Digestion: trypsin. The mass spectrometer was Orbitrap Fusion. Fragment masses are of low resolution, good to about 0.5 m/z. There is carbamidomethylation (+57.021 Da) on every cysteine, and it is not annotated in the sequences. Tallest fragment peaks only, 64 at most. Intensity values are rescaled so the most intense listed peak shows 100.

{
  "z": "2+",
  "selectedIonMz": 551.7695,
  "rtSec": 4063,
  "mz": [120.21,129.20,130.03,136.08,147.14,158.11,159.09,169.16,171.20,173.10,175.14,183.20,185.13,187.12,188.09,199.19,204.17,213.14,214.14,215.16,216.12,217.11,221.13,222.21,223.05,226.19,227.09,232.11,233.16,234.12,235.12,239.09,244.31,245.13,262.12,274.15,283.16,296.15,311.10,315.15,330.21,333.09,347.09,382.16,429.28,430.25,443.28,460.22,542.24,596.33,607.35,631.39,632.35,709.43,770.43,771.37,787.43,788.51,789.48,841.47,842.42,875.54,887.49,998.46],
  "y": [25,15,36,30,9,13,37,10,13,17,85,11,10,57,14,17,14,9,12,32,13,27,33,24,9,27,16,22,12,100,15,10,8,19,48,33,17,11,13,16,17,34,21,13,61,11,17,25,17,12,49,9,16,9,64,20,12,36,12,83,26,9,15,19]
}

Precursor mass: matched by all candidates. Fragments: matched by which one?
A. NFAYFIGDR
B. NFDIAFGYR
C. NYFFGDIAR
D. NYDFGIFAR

A, i.e. NFAYFIGDR.

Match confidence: secure, 99%
Fragment annotation: immonium F 120.21, immonium Y 136.08, y1-NH3 158.11, y1 175.14, a2 234.12, b2-NH3 245.13, b2 262.12, b3-H2O 315.15, b3 333.09, y3 347.09, y4-NH3 443.28, y4 460.22, y5 607.35, y6 770.43, y6 iso1 771.37, y7 841.47, y7 iso1 842.42